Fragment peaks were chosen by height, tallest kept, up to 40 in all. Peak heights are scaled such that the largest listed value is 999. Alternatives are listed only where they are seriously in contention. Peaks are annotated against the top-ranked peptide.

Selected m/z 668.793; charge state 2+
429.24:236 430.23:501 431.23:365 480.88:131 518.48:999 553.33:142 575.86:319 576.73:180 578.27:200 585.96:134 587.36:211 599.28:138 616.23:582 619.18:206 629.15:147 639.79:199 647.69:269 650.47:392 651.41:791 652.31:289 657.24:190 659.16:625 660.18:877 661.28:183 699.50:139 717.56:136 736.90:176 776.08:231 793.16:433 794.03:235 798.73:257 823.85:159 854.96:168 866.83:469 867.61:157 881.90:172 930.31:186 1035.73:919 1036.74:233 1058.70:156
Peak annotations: 518.48 y_9(2+), 575.86 y_10(2+), 619.18 y_5, 660.18 p-H2O(2+), 1035.73 y_9, 1036.74 y_9 13C
Call: DADPDFGSWQAK
Match probability: 90%
Explained intensity: 28%
Backbone bonds with an ion: 3 of 11
Order taken from the database: D1-A2, P4-G7, S8-K12

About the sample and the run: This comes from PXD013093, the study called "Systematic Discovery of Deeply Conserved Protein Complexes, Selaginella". The biological source of the sample is Selaginella moellendorffii. Sample details: run type: fraction series; material: green tissue; extract: native protein extract, size exclusion chromatography; fraction: SEC fraction 03. Peptides were generated by digestion with trypsin. Acquired on Orbitrap Fusion Lumos. The fragment scans are low resolution (about ±0.5 m/z).